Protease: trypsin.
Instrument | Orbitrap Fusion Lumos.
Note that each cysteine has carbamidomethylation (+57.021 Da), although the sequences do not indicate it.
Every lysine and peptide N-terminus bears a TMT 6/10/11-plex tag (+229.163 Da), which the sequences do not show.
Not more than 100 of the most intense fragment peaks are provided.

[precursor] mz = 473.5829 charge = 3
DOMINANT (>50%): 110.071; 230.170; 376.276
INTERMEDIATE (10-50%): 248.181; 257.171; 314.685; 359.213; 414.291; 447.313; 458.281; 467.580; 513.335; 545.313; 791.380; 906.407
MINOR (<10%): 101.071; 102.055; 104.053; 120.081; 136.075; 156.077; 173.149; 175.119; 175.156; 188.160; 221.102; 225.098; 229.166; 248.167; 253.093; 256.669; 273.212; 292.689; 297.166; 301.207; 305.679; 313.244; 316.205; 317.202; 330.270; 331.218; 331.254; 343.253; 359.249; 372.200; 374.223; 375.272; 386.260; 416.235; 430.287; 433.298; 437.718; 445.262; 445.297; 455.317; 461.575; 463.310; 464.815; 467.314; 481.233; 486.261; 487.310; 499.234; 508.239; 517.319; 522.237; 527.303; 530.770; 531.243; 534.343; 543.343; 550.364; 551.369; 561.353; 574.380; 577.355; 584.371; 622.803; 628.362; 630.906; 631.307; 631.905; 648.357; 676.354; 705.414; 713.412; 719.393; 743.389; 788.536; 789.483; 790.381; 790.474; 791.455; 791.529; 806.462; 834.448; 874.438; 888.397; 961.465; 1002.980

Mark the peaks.
376.276 -> y1 +K, 513.335 -> y2 +H, 257.171 -> y2++, 628.362 -> y3 +D, 314.685 -> y3++, 743.389 -> y4 +D, 372.200 -> y4++, 437.718 -> y5++ +M, 961.465 -> y6 +S, 481.233 -> y6++, 530.770 -> y7++ +V, 359.213 -> b1 +E, 458.281 -> b2 +V, 545.313 -> b3 +S, 676.354 -> b4 +M, 791.380 -> b5 +D, 906.407 -> b6 +D, 522.237 -> b7++ +H, 359.249 -> y1-NH3, 305.679 -> y3-H2O++, 527.303 -> b3-H2O, 888.397 -> b6-H2O, 331.218 -> a1, 430.287 -> a2, 517.319 -> a3, 648.357 -> a4, 467.580 -> precursor-H2O+++, 225.098 -> internal-DH-CO, 253.093 -> internal-DH, 102.055 -> imm E, 104.053 -> imm M, 110.071 -> imm H, 230.170 -> cleaved tag

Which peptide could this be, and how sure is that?
  EVSMDDHK, confident

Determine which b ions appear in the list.
b1, b2, b3, b4, b5, b6 and b7.

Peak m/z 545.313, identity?
The annotation at m/z 545.313 is b3, which stands for the first 3 residues (EVS), charge 1+.

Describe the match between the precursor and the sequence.
Against the calculated m/z of 473.5832, the error is -0.6 ppm.